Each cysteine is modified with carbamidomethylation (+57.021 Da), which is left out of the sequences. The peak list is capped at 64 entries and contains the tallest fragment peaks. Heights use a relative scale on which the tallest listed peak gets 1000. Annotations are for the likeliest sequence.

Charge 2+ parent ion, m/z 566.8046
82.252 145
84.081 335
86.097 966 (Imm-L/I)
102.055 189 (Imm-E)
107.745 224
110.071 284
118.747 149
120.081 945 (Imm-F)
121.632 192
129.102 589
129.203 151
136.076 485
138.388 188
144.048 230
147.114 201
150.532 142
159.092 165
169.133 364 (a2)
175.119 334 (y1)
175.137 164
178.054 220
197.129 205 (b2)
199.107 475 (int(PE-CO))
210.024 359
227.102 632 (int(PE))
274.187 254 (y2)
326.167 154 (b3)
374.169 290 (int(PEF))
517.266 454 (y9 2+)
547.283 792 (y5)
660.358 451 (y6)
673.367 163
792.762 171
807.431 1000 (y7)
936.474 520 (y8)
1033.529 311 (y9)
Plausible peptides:
- VPEFIGSEVR [0.99]
PTMs: none
Taxon: Aspergillus brasiliensis
Measured neutral mass: 1131.595 Da

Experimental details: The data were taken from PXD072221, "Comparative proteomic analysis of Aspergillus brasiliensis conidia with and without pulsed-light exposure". The specimen is from Aspergillus brasiliensis CBS 101740. The sample: strain: CBS 101740; material: conidia; treatment: pulsed light; dose: 1.24 J/cm2. The protease here was trypsin. Spectra were acquired on Q Exactive HF.